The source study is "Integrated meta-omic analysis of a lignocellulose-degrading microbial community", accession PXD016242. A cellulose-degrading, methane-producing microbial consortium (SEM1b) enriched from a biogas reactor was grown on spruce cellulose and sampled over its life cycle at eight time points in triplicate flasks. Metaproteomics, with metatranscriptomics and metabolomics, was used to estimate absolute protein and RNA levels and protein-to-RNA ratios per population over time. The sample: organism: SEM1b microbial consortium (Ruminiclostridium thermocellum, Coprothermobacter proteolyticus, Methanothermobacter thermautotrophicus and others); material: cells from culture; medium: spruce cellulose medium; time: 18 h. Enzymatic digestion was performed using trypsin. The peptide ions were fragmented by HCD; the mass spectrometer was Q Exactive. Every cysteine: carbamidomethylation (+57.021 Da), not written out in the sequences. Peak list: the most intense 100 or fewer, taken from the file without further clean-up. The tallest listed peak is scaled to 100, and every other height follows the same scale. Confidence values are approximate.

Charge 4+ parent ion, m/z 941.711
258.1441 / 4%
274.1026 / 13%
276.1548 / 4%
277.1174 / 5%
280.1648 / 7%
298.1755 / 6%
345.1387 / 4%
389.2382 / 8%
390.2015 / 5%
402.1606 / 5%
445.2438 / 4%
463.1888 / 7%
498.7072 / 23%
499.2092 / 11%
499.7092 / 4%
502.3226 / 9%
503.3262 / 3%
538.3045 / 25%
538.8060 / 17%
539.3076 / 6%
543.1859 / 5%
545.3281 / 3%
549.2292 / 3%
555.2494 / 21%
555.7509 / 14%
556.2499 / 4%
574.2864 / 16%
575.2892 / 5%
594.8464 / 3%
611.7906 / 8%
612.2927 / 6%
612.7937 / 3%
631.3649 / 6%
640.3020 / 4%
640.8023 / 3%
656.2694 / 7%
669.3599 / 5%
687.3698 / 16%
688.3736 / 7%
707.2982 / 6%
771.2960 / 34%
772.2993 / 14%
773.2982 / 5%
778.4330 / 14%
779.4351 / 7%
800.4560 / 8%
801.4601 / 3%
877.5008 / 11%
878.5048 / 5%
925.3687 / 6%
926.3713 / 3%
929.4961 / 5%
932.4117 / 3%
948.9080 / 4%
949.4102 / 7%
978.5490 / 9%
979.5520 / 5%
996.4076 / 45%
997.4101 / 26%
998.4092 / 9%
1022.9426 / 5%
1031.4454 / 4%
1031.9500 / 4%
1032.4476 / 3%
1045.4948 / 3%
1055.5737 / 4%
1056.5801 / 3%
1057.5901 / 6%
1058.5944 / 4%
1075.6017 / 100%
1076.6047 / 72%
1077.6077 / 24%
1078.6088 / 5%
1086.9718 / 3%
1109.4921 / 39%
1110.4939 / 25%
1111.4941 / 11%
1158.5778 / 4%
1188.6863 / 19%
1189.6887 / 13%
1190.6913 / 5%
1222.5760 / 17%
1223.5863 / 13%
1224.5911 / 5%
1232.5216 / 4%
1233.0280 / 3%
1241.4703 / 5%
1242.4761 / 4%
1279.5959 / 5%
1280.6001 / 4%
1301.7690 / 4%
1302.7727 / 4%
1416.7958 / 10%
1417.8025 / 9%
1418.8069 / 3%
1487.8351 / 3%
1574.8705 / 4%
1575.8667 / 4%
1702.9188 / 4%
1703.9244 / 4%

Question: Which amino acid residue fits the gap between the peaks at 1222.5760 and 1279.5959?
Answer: The spacing comes out at 57.0199. That corresponds to glycine (G), residue mass 57.0215.

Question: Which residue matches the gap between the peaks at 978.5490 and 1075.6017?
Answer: Observed 97.0527, residue mass 97.0528, matched to proline (P).

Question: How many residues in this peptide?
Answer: A total of 35 residues.

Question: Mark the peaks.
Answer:
1075.6017: y9
1076.6047: y9 iso1
996.4076: b9
1109.4921: b10
771.2960: b6
997.4101: b9 iso1
1110.4939: b10 iso1
538.3045: y9++
1077.6077: y9 iso2
498.7072: b9++
555.2494: b10++
1188.6863: y10
538.8060: y9++ iso1
1222.5760: b11
574.2864: internal PTVFE
687.3698: internal PTVFEI
778.4330: y6
772.2993: b6 iso1
555.7509: b10++ iso1
1189.6887: y10 iso1
274.1026: internal ADS
1223.5863: b11 iso1
499.2092: b9++ iso1
877.5008: y7
1111.4941: b10 iso2
1416.7958: y12
998.4092: b9 iso2
502.3226: y4
978.5490: y8
1417.8025: y12 iso1
611.7906: b11++
389.2382: y3
280.1648: internal PTV-H2O
656.2694: b5
463.1888: b8++
949.4102: b18-H2O++ iso1
688.3736: internal PTVFEI iso1
779.4351: y6 iso1
707.2982: b6-CH4SO
631.3649: y5
612.2927: b11++ iso1
925.3687: b8
539.3076: y9++ iso2
298.1755: internal PTV
1057.5901: y9-H2O
979.5520: y8 iso1
878.5048: y7 iso1
1190.6913: y10 iso2
773.2982: b6 iso2
1078.6088: y9 iso3
390.2015: internal FEI
1022.9426: b19-NH3++
575.2892: internal PTVFE iso1
277.1174: internal FE
1224.5911: b11 iso2
543.1859: b4
1279.5959: b12
345.1387: internal GTAD
276.1548: y2
258.1441: y2-H2O
1575.8667: y14 iso1
1031.9500: b19++ iso1
1280.6001: b12 iso1
499.7092: b9++ iso2
640.3020: b12++
1058.5944: y9-H2O iso1
445.2438: internal PTVF
1301.7690: y11
1703.9244: y16 iso1
1158.5778: b11-CH4SO
1302.7727: y11 iso1
948.9080: b18-H2O++
1574.8705: y14
1702.9188: y16
1031.4454: b19++
556.2499: b10++ iso2
932.4117: b9-CH4SO
1487.8351: y13
1032.4476: b19++ iso2
594.8464: y10++
612.7937: b11++ iso2
640.8023: b12++ iso1
1418.8069: y12 iso2
1045.4948: b10-CH4SO
503.3262: y4 iso1
926.3713: b8 iso1
1086.9718: b21-NH3++

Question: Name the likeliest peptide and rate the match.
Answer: M[+15.9949]EEHLDPGALLGTADSM[+15.9949]NFGASADILPTVFEILEK
Assignment confidence: 99%